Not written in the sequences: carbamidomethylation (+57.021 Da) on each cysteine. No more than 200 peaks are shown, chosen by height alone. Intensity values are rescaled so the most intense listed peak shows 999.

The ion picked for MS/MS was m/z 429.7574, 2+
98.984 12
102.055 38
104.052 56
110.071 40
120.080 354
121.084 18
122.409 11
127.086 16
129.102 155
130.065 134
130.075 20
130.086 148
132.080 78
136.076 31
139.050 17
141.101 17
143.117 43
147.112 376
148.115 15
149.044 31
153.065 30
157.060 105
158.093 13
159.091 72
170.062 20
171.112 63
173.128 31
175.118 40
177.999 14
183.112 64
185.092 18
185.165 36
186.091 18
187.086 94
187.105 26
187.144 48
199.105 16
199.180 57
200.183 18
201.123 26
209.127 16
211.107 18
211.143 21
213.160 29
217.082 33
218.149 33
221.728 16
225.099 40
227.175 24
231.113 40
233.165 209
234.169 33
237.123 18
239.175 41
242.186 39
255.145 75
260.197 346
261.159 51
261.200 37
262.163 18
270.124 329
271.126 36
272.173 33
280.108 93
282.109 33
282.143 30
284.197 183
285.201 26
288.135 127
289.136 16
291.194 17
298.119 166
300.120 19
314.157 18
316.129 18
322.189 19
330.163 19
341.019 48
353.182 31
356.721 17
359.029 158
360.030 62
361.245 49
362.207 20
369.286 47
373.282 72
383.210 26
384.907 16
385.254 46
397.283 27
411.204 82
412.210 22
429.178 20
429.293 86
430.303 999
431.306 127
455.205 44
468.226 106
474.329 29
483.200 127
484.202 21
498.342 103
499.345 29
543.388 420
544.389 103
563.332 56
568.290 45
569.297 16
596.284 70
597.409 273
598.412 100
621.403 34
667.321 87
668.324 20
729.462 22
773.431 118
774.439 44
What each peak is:
147.112 y1 +K
260.197 y2 +I
373.282 y3 +L
543.388 y5 +LG
729.462 y6 +W
316.129 b2 +EW
129.102 y1-H2O
130.086 y1-NH3
242.186 y2-H2O
356.721 y6-NH3++
298.119 b2-H2O
411.204 b3-H2O
468.226 b4-H2O
102.055 a1
288.135 a2
284.197 int LGL
397.283 int LGLI
159.091 imm. W
148.115 y1 isotope
261.200 y2 isotope
285.201 int LGL isotope
289.136 a2 isotope
412.210 b3-H2O isotope
544.389 y5 isotope
Candidates, best first:
  EWLGLIK | good, 90%
Mods: none | Molecular formula: C42H67N9O10 | Monoisotopic mass: 857.5011 Da | Mass error: -1.0 ppm | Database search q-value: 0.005 | Source protein: Extracellular sulfatase Sulf-1 (SULF1, Q8IWU6) | Protein's organism: Homo sapiens | Precursor neutral mass: 857.500 Da

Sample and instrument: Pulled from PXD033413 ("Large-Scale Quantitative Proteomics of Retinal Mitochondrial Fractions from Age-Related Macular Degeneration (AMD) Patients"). Sample organism: Homo sapiens. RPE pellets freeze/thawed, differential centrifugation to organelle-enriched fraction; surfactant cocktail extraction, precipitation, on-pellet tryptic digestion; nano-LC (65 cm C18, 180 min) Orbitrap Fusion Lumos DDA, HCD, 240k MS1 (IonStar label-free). Sample details: material: retinal pigment epithelium, organelle-enriched fraction; clinical group: no AMD (Minnesota Grading System stage 1). The protein sample was treated with trypsin for digestion. Spectrometer: Orbitrap Fusion Lumos.